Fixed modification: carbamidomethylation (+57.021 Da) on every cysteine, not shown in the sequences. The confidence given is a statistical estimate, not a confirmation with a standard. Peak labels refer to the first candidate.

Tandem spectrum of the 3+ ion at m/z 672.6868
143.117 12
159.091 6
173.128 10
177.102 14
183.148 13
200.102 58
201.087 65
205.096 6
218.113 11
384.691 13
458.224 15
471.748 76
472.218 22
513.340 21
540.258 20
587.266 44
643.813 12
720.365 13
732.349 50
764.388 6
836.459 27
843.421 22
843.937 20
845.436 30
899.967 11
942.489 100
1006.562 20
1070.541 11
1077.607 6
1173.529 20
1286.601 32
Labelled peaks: 201.09 is y2-NH3 | 200.10 is y2-H2O | 587.27 is b9 2+ | 1286.60 is b10 | 472.22 is b7 2+ | 843.42 is b14 2+ | 1173.53 is b9 | 643.81 is b10 2+ | 899.97 is b15 2+ | 218.11 is y2 | 764.39 is b12 2+ | 159.09 is imm. W
Shortlist: {"MGHRQWFTEIKITGIQA": "90%"}
Modified residues: none; Elemental formula: C91H142N26O24S; Precursor error: -1.3 ppm; Explained intensity: 39%; Species: Pseudomonas putida; Neutral mass: 2015.039 Da

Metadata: The sample was obtained from Pseudomonas putida KT2440. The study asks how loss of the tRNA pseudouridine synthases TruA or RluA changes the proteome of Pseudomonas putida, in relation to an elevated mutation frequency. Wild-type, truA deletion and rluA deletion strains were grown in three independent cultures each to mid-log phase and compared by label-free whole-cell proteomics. Cleavage enzyme: trypsin. Instrument: LTQ Orbitrap XL.